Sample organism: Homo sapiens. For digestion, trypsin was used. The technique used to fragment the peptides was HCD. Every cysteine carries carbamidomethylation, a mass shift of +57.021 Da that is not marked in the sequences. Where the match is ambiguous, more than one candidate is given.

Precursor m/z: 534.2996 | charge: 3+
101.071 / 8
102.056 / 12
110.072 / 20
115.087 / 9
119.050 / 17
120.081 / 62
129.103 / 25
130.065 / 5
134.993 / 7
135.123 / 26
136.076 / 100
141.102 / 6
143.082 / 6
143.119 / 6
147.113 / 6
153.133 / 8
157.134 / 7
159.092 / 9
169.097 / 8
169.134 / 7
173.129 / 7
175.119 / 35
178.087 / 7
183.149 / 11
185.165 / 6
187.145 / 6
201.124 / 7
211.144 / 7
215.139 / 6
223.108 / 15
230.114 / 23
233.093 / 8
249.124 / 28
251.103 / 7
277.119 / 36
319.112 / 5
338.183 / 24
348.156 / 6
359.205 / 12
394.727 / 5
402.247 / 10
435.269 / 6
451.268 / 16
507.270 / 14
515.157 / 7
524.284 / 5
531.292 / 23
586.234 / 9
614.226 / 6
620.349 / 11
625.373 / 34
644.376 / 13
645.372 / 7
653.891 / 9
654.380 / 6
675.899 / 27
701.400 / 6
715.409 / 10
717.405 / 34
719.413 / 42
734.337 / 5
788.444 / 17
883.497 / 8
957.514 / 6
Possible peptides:
- YSTPRLPAALEQVR | 0.99
Mods: none
Error: +2.3 ppm
Intensity explained: 38%
Cleavages seen: 9 of 13
Protein match: Next to BRCA1 gene 1 protein (NBR1, Q14596)
Residues: 275-288
Organism: Homo sapiens
Measured neutral mass: 1599.877 Da
Peak identities:
175.12,y1
402.25,y3
531.29,y4
644.38,y5
715.41,y6
883.50,y8
625.37,y11^2+
675.90,y12^2+
719.41,y13^2+
251.10,b2
957.51,b9
233.09,b2-H2O
223.11,a2
101.07,imm Q
102.06,imm E
136.08,imm Y